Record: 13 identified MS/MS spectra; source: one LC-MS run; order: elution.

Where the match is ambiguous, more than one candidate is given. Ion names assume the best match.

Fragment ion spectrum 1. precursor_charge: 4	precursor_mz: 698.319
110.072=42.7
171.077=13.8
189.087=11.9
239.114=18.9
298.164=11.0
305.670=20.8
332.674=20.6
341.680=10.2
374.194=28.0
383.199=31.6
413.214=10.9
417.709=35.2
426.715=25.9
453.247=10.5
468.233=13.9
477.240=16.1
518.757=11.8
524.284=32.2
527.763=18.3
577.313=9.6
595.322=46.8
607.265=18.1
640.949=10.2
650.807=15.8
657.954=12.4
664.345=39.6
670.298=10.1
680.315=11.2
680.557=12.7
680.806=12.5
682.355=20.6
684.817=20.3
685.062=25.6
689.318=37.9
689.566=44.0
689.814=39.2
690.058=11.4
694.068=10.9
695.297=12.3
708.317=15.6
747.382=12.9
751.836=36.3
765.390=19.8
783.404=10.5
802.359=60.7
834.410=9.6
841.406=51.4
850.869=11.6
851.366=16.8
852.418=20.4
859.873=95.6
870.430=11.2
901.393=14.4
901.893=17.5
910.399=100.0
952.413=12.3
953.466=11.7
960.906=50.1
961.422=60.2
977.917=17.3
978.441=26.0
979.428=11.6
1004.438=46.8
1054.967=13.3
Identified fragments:
- y3, 413.214
- y7, 841.406
- y11 2+, 650.807
- y12 2+, 708.317
- y13 2+, 751.836
- y14 2+, 802.359
- y15 2+, 859.873
- y16 2+, 910.399
- y16 3+, 607.265
- y17 3+, 640.949
- y18 2+, 1004.438
- y19 2+, 1054.967
- b2, 239.114
- b4, 453.247
- b5, 524.284
- b6, 595.322
- b6 2+, 298.164
- b7, 682.355
- b7 2+, 341.680
- b8, 783.404
- b9, 870.430
- y15-H2O 2+, 850.869
- y15-NH3 2+, 851.366
- y16-H2O 2+, 901.393
- y16-NH3 2+, 901.893
- y17-NH3 2+, 952.413
- b6-H2O, 577.313
- b7-H2O, 664.345
- b7-H2O 2+, 332.674
- b8-H2O, 765.390
- b8-H2O 2+, 383.199
- b9-H2O, 852.418
- b9-H2O 2+, 426.715
- b10-H2O, 953.466
- b10-H2O 2+, 477.240
- b11-H2O 2+, 527.763
- precursor-NH3 4+, 694.068
- int ST-H2O, 171.077
- int ST, 189.087
- int PTTEHE, 695.297
- imm(H), 110.072
Proposed sequence: HTTIAASTSTTDTSDANHHPTTEHEK, 99%
PTMs: none
Calculated monoisotopic mass: 2789.2489 Da
Intensity explained: 66%
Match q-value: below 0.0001
Observed mass: 2789.247 Da
Order not shown by the fragments: H1-T2, T3-I4, A16-H19, P20-E23, H24-K26

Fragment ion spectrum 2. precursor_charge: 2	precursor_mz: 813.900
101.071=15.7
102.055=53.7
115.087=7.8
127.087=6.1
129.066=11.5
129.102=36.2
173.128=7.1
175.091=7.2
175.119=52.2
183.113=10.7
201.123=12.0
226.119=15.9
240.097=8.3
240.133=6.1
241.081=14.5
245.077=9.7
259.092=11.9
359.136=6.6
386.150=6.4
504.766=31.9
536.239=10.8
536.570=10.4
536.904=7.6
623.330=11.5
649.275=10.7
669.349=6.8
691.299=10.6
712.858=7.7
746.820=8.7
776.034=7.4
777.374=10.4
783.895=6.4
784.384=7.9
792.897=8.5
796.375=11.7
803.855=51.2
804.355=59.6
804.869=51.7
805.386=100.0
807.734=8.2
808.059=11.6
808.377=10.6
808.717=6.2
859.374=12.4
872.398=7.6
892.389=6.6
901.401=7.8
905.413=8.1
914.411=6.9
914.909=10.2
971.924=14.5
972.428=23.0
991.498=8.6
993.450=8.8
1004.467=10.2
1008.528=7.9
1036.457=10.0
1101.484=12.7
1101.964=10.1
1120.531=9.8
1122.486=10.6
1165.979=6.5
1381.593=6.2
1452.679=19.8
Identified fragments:
- y1, 175.119
- y4, 623.330
- y8, 1008.528
- y8 2+, 504.766
- y11 2+, 669.349
- y12 2+, 712.858
- b10, 1004.467
- b13, 1452.679
- y8-NH3, 991.498
- y9-NH3, 1120.531
- b4-H2O, 359.136
- a2, 175.091
- precursor-NH3 2+, 805.386
- imm(E), 102.055
Proposed sequence: AMSSIEGAKERYER, 90%
PTMs: none
Calculated monoisotopic mass: 1625.7832 Da
Intensity explained: 34%
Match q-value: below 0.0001
Observed mass: 1625.785 Da
Order not shown by the fragments: A1-M2, S4-E6, G7-E10, R11-E13

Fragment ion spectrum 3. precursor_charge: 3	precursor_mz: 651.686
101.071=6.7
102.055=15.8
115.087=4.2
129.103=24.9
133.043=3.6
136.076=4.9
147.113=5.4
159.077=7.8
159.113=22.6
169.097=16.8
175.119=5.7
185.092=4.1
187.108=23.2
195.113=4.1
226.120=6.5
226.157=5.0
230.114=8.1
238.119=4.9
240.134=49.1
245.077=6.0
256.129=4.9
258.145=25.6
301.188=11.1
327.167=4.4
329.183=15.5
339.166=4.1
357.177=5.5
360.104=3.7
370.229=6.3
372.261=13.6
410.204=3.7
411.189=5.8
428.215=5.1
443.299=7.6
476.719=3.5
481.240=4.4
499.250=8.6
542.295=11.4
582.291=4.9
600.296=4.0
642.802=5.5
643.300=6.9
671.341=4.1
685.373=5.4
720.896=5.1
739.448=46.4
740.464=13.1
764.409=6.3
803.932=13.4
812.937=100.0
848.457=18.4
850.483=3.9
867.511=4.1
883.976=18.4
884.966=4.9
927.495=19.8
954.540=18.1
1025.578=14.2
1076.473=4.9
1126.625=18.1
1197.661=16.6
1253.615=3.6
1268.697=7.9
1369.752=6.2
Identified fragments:
- y1, 147.113
- y3, 372.261
- y4, 443.299
- y7, 739.448
- y7 2+, 370.229
- y8, 867.511
- y9, 954.540
- y10, 1025.578
- y11, 1126.625
- y12, 1197.661
- y13, 1268.697
- y14, 1369.752
- y14 2+, 685.373
- y15 2+, 720.896
- y16 2+, 764.409
- y17 2+, 812.937
- y18 2+, 848.457
- y19 2+, 883.976
- y20 2+, 927.495
- b2, 187.108
- b3, 258.145
- b4, 329.183
- y1-H2O, 129.103
- y8-NH3, 850.483
- y17-H2O 2+, 803.932
- b2-H2O, 169.097
- b3-H2O, 240.134
- a2, 159.113
- a4, 301.188
- int SA, 159.077
- int PS, 185.092
- int QP, 226.120
- int PK, 226.157
- int SAA, 230.114
- int APS-H2O, 238.119
- int APS, 256.129
- int SAAP, 327.167
- int PSAT, 357.177
- int PSATA, 428.215
- int PSATAA, 499.250
- imm(Q), 101.071
Proposed sequence: VSAAPSATAATASQPAQAPKK, 99%
PTMs: none
Calculated monoisotopic mass: 1952.0327 Da
Intensity explained: 82%
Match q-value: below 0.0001
Observed mass: 1952.036 Da
Order not shown by the fragments: P15-Q17, P19-K20

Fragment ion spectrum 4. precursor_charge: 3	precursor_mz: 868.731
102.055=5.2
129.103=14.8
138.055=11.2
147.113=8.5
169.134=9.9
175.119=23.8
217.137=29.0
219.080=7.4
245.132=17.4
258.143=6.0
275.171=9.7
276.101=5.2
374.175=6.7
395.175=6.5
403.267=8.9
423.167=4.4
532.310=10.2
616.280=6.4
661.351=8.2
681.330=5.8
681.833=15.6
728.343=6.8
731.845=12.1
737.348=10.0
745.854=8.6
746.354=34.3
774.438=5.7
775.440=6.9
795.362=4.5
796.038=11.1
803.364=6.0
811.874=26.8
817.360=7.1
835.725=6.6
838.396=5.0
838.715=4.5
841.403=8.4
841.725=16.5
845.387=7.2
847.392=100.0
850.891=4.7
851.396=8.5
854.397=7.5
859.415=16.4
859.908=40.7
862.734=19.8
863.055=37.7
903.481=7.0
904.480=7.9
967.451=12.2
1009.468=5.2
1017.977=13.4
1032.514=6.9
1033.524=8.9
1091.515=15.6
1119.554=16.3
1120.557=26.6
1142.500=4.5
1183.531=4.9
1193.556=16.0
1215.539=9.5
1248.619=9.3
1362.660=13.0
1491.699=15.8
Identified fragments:
- y1, 175.119
- y11 2+, 731.845
- y16 2+, 967.451
- y17 2+, 1017.977
- y18 2+, 1091.515
- y20 2+, 1193.556
- y20 3+, 796.038
- b2, 219.080
- b3, 276.101
- b4, 423.167
- b11, 1142.500
- b21 2+, 1215.539
- b10-H2O, 1009.468
- a4, 395.175
- precursor-CH4SO 3+, 847.392
- precursor-H2O 3+, 862.734
- precursor-NH3 3+, 863.055
- imm(E), 102.055
Proposed sequence: AM(ox)GFFTGGNKDQTREEEEETRR, 90%
PTMs: oxidation on M2
Calculated monoisotopic mass: 2603.1670 Da
Intensity explained: 37%
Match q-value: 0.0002
Observed mass: 2603.171 Da
Order not shown by the fragments: A1-M2, G7-D11, Q12-R21
Probably mixed in: IMENQSEELEEKQK (2+), giving y1 147.113, b2 245.132, y2 275.171, b3 374.175, y3 403.267, y4 532.310, b5 616.280, y5 661.351, y6 774.438, y7 903.481, y9 1119.554

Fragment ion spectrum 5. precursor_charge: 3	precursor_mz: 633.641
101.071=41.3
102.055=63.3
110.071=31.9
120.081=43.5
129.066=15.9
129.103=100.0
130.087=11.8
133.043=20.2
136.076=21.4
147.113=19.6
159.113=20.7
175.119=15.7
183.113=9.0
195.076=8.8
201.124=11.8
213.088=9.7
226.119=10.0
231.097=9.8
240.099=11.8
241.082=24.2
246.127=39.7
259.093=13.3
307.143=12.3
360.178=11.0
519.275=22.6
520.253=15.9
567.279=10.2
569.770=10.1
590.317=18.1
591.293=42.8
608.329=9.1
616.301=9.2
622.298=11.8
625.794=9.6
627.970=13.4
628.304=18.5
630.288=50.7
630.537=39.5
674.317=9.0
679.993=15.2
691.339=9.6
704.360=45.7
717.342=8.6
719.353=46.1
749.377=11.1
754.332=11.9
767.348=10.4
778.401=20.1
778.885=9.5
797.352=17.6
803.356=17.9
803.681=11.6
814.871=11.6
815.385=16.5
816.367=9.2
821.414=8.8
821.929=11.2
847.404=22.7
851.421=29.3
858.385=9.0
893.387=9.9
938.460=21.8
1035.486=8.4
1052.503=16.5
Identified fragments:
- y1, 147.113
- y5, 519.275
- y6, 590.317
- y7, 704.360
- y8, 851.421
- y9, 938.460
- y10, 1052.503
- b4, 520.253
- b5, 591.293
- b6, 719.353
- b6 2+, 360.178
- b7, 847.404
- y1-H2O, 129.103
- y1-NH3, 130.087
- y2-NH3, 201.124
- y10-NH3, 1035.486
- b14-NH3 2+, 797.352
- precursor-NH3 3+, 627.970
- imm(Q), 101.071
- imm(E), 102.055
- imm(F), 120.081
- imm(Y), 136.076
- precursor-NH3 3+ isotope, 628.304
Proposed sequence: YRAEAQQNSFNATEAAK, 99%
PTMs: none
Calculated monoisotopic mass: 1897.8919 Da
Intensity explained: 52%
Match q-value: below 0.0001
Observed mass: 1897.901 Da
Order not shown by the fragments: Y1-E4, T13-A16

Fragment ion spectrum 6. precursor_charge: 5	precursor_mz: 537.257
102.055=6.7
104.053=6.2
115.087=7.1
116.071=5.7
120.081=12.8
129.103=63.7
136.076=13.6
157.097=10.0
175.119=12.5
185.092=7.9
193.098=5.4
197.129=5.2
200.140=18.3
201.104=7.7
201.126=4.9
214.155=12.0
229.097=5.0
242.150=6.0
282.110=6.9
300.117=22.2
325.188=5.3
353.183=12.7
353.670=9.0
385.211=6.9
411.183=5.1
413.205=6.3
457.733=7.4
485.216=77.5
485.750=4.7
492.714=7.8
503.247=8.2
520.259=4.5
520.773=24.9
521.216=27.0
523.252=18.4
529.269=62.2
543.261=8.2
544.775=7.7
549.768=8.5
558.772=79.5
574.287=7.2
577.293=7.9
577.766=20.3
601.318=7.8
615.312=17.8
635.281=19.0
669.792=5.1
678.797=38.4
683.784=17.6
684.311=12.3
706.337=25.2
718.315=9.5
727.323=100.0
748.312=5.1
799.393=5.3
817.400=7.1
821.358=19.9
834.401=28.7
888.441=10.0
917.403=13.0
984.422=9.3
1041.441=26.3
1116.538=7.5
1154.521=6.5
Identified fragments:
- y1, 175.119
- y4, 577.293
- y4 3+, 193.098
- y5, 706.337
- y5 2+, 353.670
- y6, 821.358
- y6 2+, 411.183
- y7, 984.422
- y7 2+, 492.714
- y8, 1041.441
- y9, 1154.521
- y9 2+, 577.766
- y10 2+, 635.281
- y11 2+, 678.797
- y12 2+, 727.323
- y12 3+, 485.216
- b2, 200.140
- b5, 503.247
- b6, 574.287
- b8, 817.400
- b9 2+, 457.733
- b10 2+, 523.252
- b11, 1116.538
- b11 2+, 558.772
- b12 2+, 615.312
- y11-H2O 2+, 669.792
- y12-H2O 2+, 718.315
- b8-H2O, 799.393
- b11-H2O 2+, 549.768
- int PS-CO, 157.097
- int PS, 185.092
- int PSD-H2O, 282.110
- int PSD, 300.117
- int IPSD, 413.205
- imm(E), 102.055
- imm(M), 104.053
- imm(Y), 136.076
Proposed sequence: AKTSDAKDPMAIPSDLGYDENC(cam)KR, 99%
PTMs: carbamidomethylation on C22
Calculated monoisotopic mass: 2681.2425 Da
Intensity explained: 63%
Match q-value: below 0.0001
Observed mass: 2681.249 Da
Order not shown by the fragments: A1-K2, T3-D5, K7-D8, N21-K23

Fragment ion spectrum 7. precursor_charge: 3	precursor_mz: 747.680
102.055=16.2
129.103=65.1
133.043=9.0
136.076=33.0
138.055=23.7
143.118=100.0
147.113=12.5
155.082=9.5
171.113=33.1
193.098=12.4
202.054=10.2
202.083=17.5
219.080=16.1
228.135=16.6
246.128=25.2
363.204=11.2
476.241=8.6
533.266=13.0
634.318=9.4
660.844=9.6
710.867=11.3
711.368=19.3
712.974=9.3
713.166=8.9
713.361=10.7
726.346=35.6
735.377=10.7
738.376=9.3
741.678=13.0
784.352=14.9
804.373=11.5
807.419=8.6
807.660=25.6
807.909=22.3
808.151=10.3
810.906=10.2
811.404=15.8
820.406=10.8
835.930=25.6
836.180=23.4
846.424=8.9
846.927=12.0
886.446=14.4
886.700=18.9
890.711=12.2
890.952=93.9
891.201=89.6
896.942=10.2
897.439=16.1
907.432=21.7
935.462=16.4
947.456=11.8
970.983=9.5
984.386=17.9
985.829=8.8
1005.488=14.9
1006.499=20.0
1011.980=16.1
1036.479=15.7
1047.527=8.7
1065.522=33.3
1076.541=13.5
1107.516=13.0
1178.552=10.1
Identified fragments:
- y1, 147.113
- y4, 533.266
- y5, 634.318
- y6, 820.406
- y7, 907.432
- y8, 1036.479
- y9, 1107.516
- y10, 1178.552
- y14 2+, 804.373
- y16 2+, 896.942
- y17 2+, 947.456
- y18 2+, 1011.980
- b2, 219.080
- y1-H2O, 129.103
- b2-CH4SO, 155.082
- precursor-CH4SO 3+, 726.346
- precursor-H2O 3+, 741.678
- imm(E), 102.055
- y16 2+ isotope, 897.439
Proposed sequence: AM(ox)ETGKDGKEAAESWTEWAK, 90%
PTMs: oxidation on M2
Calculated monoisotopic mass: 2240.0056 Da
Intensity explained: 26%
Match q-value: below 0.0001
Observed mass: 2240.018 Da
Order not shown by the fragments: A1-M2, G5-K6, D7-E10, E17-A19

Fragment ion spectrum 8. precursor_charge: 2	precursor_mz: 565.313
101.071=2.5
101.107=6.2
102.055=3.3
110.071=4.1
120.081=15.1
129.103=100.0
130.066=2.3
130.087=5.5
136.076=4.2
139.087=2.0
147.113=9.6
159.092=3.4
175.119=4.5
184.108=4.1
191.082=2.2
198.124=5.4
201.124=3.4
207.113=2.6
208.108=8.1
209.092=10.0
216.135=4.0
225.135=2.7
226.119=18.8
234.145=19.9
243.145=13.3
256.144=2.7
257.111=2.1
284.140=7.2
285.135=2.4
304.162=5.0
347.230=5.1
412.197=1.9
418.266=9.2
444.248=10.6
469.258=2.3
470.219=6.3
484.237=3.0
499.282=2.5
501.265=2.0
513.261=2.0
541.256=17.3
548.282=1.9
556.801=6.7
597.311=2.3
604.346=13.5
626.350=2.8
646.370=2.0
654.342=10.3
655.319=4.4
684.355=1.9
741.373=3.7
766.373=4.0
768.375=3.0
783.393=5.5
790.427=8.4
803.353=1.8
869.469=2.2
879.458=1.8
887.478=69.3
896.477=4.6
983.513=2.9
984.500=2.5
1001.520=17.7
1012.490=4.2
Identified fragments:
- y1, 147.113
- y2, 234.145
- y3, 347.230
- y4, 418.266
- y5, 604.346
- y6, 790.427
- y7, 887.478
- y7 2+, 444.248
- y8, 1001.520
- y8 2+, 501.265
- b2, 243.145
- b6, 783.393
- b7, 896.477
- b8, 983.513
- y1-H2O, 129.103
- y1-NH3, 130.087
- y2-H2O, 216.135
- y4-NH3 2+, 201.124
- y7-H2O, 869.469
- y8-NH3, 984.500
- b2-H2O, 225.135
- b2-NH3, 226.119
- b6-NH3, 766.373
- b7-NH3, 879.458
- a1, 101.107
- precursor-NH3 2+, 556.801
- int PW-CO, 256.144
- int PW, 284.140
- int PWW, 470.219
- int PWWA, 541.256
- int PWWAI, 654.342
- int PWWAIS, 741.373
- imm(W), 159.092
Proposed sequence: KNPWWAISK, 99%
PTMs: none
Calculated monoisotopic mass: 1128.6080 Da
Intensity explained: 78%
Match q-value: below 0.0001
Observed mass: 1128.611 Da
Order not shown by the fragments: none

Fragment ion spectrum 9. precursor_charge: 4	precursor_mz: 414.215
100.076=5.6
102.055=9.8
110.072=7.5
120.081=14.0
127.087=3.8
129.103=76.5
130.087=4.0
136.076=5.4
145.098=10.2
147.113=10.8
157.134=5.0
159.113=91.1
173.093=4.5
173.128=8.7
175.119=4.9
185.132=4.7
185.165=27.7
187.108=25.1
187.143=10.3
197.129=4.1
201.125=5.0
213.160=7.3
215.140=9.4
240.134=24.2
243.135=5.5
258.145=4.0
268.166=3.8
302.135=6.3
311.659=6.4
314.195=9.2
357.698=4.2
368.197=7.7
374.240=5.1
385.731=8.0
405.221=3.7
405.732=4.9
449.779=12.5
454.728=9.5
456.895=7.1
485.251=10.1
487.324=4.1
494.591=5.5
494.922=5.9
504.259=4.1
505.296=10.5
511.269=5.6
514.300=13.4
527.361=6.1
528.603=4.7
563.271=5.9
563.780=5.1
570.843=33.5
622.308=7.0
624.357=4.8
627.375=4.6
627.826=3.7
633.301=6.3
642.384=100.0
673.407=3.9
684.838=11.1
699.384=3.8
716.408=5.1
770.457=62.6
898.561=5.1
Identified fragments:
- y1, 175.119
- y3, 485.251
- y4, 622.308
- y4 2+, 311.659
- y5 2+, 368.197
- y8 2+, 563.271
- y10 2+, 684.838
- y10 3+, 456.895
- y11 3+, 494.591
- b2, 173.093
- b3-H2O, 268.166
- a2, 145.098
- imm(H), 110.072
- imm(F), 120.081
- imm(Y), 136.076
- y11 3+ isotope, 494.922
Proposed sequence: ATIDKFQDIHFYR, 90%
PTMs: none
Calculated monoisotopic mass: 1652.8311 Da
Intensity explained: 14%
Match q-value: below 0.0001
Observed mass: 1652.831 Da
Order not shown by the fragments: A1-T2, D4-K5, F6-D8, F11-Y12
Probably mixed in: VLEKPWLNIK (3+), giving y1 147.113, b2 213.160, y3 374.240, y4 487.324, y5 673.407, y6 770.457

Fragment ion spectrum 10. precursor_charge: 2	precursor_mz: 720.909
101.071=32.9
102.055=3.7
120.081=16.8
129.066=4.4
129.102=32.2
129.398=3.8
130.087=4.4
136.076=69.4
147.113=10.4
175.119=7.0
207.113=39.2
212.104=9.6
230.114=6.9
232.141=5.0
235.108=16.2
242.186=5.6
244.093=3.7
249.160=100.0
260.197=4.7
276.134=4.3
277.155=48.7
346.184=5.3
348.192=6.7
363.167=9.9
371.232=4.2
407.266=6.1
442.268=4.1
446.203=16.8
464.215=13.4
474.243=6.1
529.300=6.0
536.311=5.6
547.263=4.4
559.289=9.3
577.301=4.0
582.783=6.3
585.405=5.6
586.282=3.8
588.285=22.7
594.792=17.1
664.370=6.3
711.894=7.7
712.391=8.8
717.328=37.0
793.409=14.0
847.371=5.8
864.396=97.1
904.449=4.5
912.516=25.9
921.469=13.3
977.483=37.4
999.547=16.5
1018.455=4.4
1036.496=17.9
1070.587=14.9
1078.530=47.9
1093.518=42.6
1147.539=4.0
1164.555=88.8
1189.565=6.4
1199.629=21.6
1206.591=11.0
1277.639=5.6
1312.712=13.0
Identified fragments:
- y1, 175.119
- y5, 585.405
- y8, 912.516
- y9, 999.547
- y10, 1070.587
- y11, 1199.629
- y12, 1312.712
- b2, 242.186
- b3, 371.232
- b4, 442.268
- b5, 529.300
- precursor-NH3 2+, 712.391
- imm(E), 102.055
Proposed sequence: KLEASPDDIALLR, 90%
PTMs: none
Calculated monoisotopic mass: 1439.7984 Da
Intensity explained: 12%
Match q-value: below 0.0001
Observed mass: 1439.803 Da
Order not shown by the fragments: P6-D8, I9-L12

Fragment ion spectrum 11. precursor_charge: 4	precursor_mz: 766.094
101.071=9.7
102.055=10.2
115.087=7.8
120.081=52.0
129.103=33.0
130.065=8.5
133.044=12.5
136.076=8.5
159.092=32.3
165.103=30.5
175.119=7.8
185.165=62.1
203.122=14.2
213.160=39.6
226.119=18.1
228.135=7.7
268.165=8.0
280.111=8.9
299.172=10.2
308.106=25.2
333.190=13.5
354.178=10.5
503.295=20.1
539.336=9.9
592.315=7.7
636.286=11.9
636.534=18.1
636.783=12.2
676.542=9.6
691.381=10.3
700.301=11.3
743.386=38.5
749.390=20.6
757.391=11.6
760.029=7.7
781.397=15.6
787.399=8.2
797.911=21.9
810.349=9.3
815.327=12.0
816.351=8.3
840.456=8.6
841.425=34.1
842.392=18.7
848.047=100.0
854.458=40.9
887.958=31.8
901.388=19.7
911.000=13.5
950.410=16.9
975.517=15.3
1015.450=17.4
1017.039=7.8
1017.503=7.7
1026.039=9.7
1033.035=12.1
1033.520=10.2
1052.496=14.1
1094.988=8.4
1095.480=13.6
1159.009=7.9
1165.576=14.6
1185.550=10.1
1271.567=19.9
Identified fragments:
- y1, 175.119
- y3, 333.190
- y6, 700.301
- y7, 815.327
- y9, 1015.450
- y11, 1185.550
- y20 2+, 1094.988
- y21 2+, 1159.009
- y23 2+, 1271.567
- y23 3+, 848.047
- y24 3+, 901.388
- y25 3+, 950.410
- b2, 213.160
- b14-NH3 2+, 816.351
- a2, 185.165
- int PQQ, 354.178
- imm(Q), 101.071
- imm(E), 102.055
- imm(F), 120.081
- imm(C(cam)), 133.044
Proposed sequence: LVFC(cam)PQQAEDDKC(cam)GDIGISIDHDDGTR, 90%
PTMs: carbamidomethylation on C4 and carbamidomethylation on C13
Calculated monoisotopic mass: 3060.3553 Da
Intensity explained: 39%
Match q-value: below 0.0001
Observed mass: 3060.347 Da
Order not shown by the fragments: L1-V2, P5-Q6, A8-I16, G17-I18, S19-I20, H22-D24, G25-T26

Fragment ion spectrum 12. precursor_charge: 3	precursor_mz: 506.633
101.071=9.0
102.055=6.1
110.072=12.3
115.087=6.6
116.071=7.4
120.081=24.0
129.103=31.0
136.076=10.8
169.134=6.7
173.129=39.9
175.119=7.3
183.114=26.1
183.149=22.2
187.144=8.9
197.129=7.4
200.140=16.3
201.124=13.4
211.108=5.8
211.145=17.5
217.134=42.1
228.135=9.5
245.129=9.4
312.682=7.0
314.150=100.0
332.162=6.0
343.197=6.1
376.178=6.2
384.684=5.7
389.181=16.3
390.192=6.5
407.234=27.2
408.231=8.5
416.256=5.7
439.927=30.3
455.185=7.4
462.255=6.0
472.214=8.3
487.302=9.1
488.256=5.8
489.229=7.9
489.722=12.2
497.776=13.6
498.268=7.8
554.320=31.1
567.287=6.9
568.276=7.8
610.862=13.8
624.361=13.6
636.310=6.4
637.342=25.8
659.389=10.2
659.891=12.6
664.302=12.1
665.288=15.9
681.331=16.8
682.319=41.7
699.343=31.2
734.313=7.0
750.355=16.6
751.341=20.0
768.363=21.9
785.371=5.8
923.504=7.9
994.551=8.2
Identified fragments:
- y1, 175.119
- y4, 416.256
- y5, 487.302
- y6, 624.361
- y6 2+, 312.682
- y9, 923.504
- y9 2+, 462.255
- y10, 994.551
- y10 2+, 497.776
- y11 2+, 554.320
- y12 2+, 610.862
- y13 2+, 659.389
- y13 3+, 439.927
- b2, 201.124
- b2-H2O, 183.114
- a2, 173.129
- imm(H), 110.072
- y13 2+ isotope, 659.891
Proposed sequence: TVPLLADAIHAAVAR, 99%
PTMs: none
Calculated monoisotopic mass: 1516.8726 Da
Intensity explained: 27%
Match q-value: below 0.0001
Observed mass: 1516.877 Da
Order not shown by the fragments: T1-V2, D7-I9, A12-A14

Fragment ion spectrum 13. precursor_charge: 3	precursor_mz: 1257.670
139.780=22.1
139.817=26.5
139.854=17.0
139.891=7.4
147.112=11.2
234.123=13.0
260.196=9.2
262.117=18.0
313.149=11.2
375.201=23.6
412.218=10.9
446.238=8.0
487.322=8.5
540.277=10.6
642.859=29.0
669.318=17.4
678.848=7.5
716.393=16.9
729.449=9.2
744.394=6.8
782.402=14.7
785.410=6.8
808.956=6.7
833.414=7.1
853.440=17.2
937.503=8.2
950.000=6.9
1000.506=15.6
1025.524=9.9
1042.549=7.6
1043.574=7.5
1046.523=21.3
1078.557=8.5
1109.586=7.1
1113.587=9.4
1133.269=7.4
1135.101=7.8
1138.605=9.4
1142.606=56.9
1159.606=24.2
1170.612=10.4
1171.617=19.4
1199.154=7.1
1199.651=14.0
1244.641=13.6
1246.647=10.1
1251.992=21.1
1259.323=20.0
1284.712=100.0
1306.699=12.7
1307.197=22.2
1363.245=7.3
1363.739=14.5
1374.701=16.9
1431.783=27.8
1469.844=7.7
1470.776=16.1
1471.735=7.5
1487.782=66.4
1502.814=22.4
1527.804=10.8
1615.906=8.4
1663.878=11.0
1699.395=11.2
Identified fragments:
- y1, 147.112
- y2, 260.196
- y4, 487.322
- y6, 729.449
- y12, 1284.712
- y12 2+, 642.859
- y13, 1431.783
- y13 2+, 716.393
- y14, 1502.814
- y15, 1615.906
- y21 2+, 1142.606
- y22 2+, 1199.154
- y24 2+, 1306.699
- y25 2+, 1363.245
- b2, 262.117
- b3, 375.201
- b4, 446.238
- b8, 833.414
- b10, 1046.523
- b11, 1159.606
- b12, 1246.647
- b13, 1374.701
- b14, 1487.782
- b14 2+, 744.394
- b18 2+, 950.000
- b20 2+, 1078.557
- b21 2+, 1135.101
- b22 2+, 1170.612
- b13-H2O 2+, 678.848
- a2, 234.123
- precursor-NH3 3+, 1251.992
- int PSQ, 313.149
- int PSQV, 412.218
- int PSQVQ, 540.277
- int PSQVQE, 669.318
- y22 2+ isotope, 1199.651
- y24 2+ isotope, 1307.197
- y25 2+ isotope, 1363.739
Proposed sequence: NFLAGSKDNVISQIPSQVQELAFPGSAKDIENLIK, 99%
PTMs: none
Calculated monoisotopic mass: 3769.9891 Da
Intensity explained: 69%
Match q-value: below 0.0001
Observed mass: 3769.988 Da
Order not shown by the fragments: N1-F2, G5-D8, N9-V10, P15-V18, Q19-E20, P24-D29, I30-E31, N32-L33

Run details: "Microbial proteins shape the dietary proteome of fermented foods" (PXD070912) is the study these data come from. Recorded for this sample: material: tempeh; extract: SDS lysate, S-Trap tryptic peptides. The proteins had been digested by trypsin. The fragmentation method was HCD, and the measurements were made on Orbitrap Exploris 480.